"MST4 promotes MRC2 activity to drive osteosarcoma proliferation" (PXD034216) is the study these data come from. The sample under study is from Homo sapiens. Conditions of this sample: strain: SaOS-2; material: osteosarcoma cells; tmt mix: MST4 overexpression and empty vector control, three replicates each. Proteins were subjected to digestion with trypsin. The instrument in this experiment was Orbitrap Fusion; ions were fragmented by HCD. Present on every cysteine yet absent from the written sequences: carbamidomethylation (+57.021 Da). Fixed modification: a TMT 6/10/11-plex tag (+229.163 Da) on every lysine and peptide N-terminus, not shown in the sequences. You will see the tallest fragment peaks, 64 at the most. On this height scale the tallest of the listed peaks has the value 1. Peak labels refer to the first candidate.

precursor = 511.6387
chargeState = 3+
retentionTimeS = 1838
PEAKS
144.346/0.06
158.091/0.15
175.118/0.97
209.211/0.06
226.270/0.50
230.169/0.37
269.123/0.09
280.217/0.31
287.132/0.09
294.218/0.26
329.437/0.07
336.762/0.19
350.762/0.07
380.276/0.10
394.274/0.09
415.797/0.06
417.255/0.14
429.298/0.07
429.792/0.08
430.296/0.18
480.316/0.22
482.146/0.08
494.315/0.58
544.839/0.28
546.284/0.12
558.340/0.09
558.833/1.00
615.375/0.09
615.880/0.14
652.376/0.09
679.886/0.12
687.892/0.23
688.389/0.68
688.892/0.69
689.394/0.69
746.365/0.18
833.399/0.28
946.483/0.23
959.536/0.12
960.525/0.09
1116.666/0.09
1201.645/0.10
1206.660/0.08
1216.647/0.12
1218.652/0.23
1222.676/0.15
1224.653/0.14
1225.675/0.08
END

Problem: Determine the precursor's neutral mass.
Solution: 1531.894 Da, i.e. (m/z − 1.00728) × 3.

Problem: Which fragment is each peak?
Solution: [(175.118, "y1"), (546.284, "y4"), (746.365, "y6"), (833.399, "y7"), (946.483, "y8"), (294.218, "b1^2"), (350.762, "b2^2"), (394.274, "b3^2"), (429.792, "b4^2"), (494.315, "b5^2"), (1116.666, "b6"), (558.833, "b6^2"), (615.375, "b7^2"), (158.091, "y1-17"), (287.132, "y2-17"), (230.169, "tag ion")]

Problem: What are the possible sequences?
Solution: KLSAEELER
P(correct): 0.99

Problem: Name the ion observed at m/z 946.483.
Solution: m/z 946.483 is y8: the last 8 residues (LSAEELER), charge 1+.

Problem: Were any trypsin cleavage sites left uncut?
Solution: Missed sites: 1, after K1.

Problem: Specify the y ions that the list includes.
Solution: y1, y4, y6, y7 and y8.

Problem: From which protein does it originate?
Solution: Pre-mRNA-splicing factor CWC25 homolog (CWC25, Q9NXE8), residues 335 to 343.